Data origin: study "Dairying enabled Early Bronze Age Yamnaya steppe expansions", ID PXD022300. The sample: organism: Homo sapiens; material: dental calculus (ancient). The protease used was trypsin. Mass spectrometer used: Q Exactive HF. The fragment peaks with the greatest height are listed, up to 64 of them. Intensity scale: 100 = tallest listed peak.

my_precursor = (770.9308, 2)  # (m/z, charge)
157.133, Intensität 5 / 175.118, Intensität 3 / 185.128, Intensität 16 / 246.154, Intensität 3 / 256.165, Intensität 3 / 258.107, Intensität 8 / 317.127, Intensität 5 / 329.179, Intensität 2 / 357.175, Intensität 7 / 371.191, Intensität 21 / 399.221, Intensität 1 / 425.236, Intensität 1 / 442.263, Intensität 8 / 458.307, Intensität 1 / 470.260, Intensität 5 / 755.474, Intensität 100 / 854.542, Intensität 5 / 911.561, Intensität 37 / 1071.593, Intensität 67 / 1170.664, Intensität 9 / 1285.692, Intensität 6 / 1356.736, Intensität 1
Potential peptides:
- LAADVC[+57.0215]GVPTVLVAR [0.99]
Precursor error: +1.8 ppm
Share of listed intensity explained: 98%
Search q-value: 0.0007
Neutral mass: 1539.847 Da
Residues whose order the peaks leave open: L1-A2, P9-V11, L12-V13
Peak labels: [(755.474, "y7"), (1071.593, "y10"), (911.561, "y9"), (371.191, "b4"), (185.128, "b2"), (1170.664, "y11"), (258.107, "int(AAD)"), (442.263, "a5"), (357.175, "int(AADV)"), (1285.692, "y12"), (157.133, "a2"), (317.127, "int(VC[+57.0215]G)"), (854.542, "y8"), (470.260, "b5"), (246.154, "y2"), (256.165, "b3"), (175.118, "y1"), (458.307, "y4")]